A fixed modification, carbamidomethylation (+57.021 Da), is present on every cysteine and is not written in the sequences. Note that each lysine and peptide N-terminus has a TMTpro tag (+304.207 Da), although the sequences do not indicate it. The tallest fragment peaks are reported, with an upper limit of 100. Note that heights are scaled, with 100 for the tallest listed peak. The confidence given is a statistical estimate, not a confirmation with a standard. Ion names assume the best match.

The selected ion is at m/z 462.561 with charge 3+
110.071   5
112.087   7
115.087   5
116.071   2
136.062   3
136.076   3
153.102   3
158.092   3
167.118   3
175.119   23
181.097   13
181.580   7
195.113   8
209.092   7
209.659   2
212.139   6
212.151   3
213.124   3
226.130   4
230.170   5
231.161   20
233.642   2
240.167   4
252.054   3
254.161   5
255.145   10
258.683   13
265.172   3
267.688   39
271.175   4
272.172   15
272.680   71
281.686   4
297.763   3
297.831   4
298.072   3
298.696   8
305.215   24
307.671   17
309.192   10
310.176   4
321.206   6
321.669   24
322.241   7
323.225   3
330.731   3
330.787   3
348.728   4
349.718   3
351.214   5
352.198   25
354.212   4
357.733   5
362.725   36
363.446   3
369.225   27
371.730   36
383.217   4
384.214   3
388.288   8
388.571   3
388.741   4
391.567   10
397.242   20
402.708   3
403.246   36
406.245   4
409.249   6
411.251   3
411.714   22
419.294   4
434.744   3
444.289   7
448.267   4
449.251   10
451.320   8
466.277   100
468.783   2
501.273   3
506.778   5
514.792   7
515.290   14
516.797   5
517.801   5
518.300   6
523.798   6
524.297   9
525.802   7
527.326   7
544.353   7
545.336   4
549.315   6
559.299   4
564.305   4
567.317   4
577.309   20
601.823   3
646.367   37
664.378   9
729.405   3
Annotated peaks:
y1 +R: 175.119
y2 +P: 272.172
y3 +P: 369.225
y4 +P: 466.277
y4++: 233.642
b1++ +R: 231.161
b2++ +T[Phospho]: 321.669
y1-NH3: 158.092
y2-H2O: 254.161
y2-NH3: 255.145
y3-H2O: 351.214
y3-NH3: 352.198
y4-H2O: 448.267
y4-NH3: 449.251
y5-H3PO4: 549.315
y6-H3PO4: 646.367
b2-H3PO4: 544.353
b2-H3PO4++: 272.680
b3-H3PO4++: 321.206
b4-H3PO4++: 411.714
int PP-CO: 167.118
int PP: 195.113
imm. R-NH3: 112.087
intact tag: 305.215
Proposed peptide: RT[Phospho]PT[Phospho]PPPR [confident, 99%]
PTMs: phosphorylation on T2 and phosphorylation on T4; Molecular formula: C48[13C]7H95N15[15N]2O20P2; Backbone bonds with an ion: 6 of 7; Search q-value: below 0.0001; From protein: Serine/arginine repetitive matrix protein 1 (SRRM1, Q8IYB3); Species: Homo sapiens; Precursor neutral mass: 1384.661 Da

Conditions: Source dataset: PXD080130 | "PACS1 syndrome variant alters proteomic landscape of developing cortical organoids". The sample is from Homo sapiens. Recorded for this sample: material: cortical organoids. Peptides were generated by digestion with trypsin. Mass spectrometer: Orbitrap Fusion Lumos. Fragmentation method: HCD.